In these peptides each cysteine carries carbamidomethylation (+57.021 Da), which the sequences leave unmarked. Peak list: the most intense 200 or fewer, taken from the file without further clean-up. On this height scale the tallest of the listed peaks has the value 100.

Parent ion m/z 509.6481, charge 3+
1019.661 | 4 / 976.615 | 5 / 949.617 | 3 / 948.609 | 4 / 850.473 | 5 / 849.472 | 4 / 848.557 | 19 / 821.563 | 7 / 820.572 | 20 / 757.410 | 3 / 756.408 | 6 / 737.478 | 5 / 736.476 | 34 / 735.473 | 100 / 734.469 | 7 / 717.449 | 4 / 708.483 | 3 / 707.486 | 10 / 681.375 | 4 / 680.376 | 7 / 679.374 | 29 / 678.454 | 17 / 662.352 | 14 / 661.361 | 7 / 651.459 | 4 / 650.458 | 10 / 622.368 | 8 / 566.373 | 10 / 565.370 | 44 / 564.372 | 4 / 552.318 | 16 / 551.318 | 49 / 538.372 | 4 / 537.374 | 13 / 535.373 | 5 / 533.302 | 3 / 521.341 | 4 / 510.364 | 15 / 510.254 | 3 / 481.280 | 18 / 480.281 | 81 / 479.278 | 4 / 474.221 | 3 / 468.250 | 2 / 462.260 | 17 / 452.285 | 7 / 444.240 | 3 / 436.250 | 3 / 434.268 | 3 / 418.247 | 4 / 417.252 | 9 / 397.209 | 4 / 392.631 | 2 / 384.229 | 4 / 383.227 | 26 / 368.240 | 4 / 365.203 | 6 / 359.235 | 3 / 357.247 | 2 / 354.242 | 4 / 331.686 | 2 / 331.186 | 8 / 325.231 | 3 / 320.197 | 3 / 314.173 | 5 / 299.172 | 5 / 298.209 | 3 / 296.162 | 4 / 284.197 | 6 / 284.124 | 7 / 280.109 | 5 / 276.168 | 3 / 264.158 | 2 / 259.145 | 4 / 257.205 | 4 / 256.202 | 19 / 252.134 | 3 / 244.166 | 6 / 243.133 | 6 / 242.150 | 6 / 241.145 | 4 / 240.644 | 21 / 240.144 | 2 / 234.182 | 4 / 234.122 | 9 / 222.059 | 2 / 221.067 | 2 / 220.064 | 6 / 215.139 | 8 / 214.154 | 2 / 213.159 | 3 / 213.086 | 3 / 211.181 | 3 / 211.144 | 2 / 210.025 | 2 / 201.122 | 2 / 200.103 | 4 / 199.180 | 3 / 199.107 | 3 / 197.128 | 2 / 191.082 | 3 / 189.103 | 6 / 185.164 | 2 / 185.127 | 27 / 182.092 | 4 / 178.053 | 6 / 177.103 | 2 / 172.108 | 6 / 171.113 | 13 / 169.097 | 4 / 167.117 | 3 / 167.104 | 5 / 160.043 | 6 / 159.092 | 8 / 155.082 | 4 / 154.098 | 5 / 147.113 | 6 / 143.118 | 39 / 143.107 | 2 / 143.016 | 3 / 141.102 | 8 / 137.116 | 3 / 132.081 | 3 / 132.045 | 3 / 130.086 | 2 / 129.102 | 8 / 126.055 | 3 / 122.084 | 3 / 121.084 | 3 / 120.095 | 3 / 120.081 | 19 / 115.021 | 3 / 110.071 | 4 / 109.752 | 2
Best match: R[+10.0083]LATLLGLQAPPTR[+10.0083]
Confidence: 99%
Could also be: none in contention
Formula: C55[13C]12H119N13[15N]8O18 | Precursor mass error: +1.1 ppm | Bonds covered: 9 of 13 | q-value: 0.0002 | Observed mass: 1525.922 Da
Matched peaks:
b7 735.473
y4 480.281
y5 551.318
b5 565.370
int. LG-CO 143.118
b7 isotope 736.476
y6 679.374
y1 185.127
y3 383.227
y4++ 240.644
b8 848.557
y4 isotope 481.280
b6 678.454
y5 isotope 552.318
y6-NH3 662.352
int. LG 171.113
a5 537.374
b5 isotope 566.373
a6 650.458
y6-H2O++ 331.186
int. TL 215.139
int. AP-CO 141.102
y6 isotope 680.376
b4 452.285
y6-H2O 661.361
int. LQ 242.150
int. LLG 284.197
int. QA-CO 172.108
b9 976.615
int. GLQ 299.172
b7 2nd isotope 737.478
int. AP 169.097
y3 isotope 384.229
a6 isotope 651.459
int. QA 200.103
a5 isotope 538.372
y4++ isotope 241.145
int. PPT 296.162
b7++ 368.240
y6 2nd isotope 681.375
int. PT 199.107
y5-H2O 533.302
b3-H2O++ 167.117
b7-H2O++ 359.235
int. LQ-CO 214.154
int. TL-H2O 197.128
y6-H2O++ isotope 331.686

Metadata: Species sampled: Homo sapiens. Sample details: strain: HEK293; material: cells; extract: streptavidin pulldown; silac mix: light naive cells vs heavy SBP-tagged eIF4A1-expressing cells. The proteins were cleaved with trypsin. Measurements were performed with Q Exactive as the instrument.